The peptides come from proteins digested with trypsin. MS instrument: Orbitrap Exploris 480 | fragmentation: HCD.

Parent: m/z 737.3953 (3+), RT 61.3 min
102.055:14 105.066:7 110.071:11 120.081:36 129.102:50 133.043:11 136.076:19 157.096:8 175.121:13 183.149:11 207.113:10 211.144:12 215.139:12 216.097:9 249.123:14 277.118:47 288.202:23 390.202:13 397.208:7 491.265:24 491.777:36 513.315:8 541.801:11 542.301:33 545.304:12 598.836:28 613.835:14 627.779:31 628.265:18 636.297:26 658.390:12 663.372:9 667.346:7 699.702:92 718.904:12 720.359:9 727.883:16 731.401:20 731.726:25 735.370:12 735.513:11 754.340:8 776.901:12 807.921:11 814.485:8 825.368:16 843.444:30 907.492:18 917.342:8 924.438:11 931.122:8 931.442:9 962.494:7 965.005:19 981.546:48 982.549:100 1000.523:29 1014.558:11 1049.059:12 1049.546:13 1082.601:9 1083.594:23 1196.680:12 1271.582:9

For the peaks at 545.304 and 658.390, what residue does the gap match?
The peaks are 113.086 apart, matching leucine or isoleucine (L/I) with residue mass 113.084.

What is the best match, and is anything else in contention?
- LPADKAVTREDAEGVIGAELR (secure, 99%)

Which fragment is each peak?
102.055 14 imm(E)
105.066 7 ?
110.071 11 ?
120.081 36 ?
129.102 50 ?
133.043 11 ?
136.076 19 ?
157.096 8 ?
175.121 13 y1
183.149 11 a2
207.113 10 ?
211.144 12 b2
215.139 12 ?
216.097 9 ?
249.123 14 ?
277.118 47 ?
288.202 23 y2
390.202 13 ?
397.208 7 b4
491.265 24 ?
491.777 36 ?
513.315 8 ?
541.801 11 ?
542.301 33 ?
545.304 12 y5
598.836 28 ?
613.835 14 ?
627.779 31 ?
628.265 18 ?
636.297 26 ?
658.390 12 y6
663.372 9 ?
667.346 7 ?
699.702 92 y20 3+
718.904 12 ?
720.359 9 ?
727.883 16 ?
731.401 20 ?
731.726 25 p-NH3 3+
735.370 12 ?
735.513 11 ?
754.340 8 ?
776.901 12 b15 2+
807.921 11 y15 2+
814.485 8 y8
825.368 16 ?
843.444 30 y16 2+
907.492 18 y17 2+
917.342 8 ?
924.438 11 ?
931.122 8 ?
931.442 9 ?
962.494 7 ?
965.005 19 y18 2+
981.546 48 ?
982.549 100 ?
1000.523 29 y19 2+
1014.558 11 y10
1049.059 12 y20 2+
1049.546 13 ?
1082.601 9 ?
1083.594 23 ?
1196.680 12 ?
1271.582 9 ?
Likely also present: TTPSYVAFTDSER (2+, m/z 737.34): b7 = 720.359, y6 = 754.340, y7 = 825.368, y8 = 924.438, y11 = 1271.582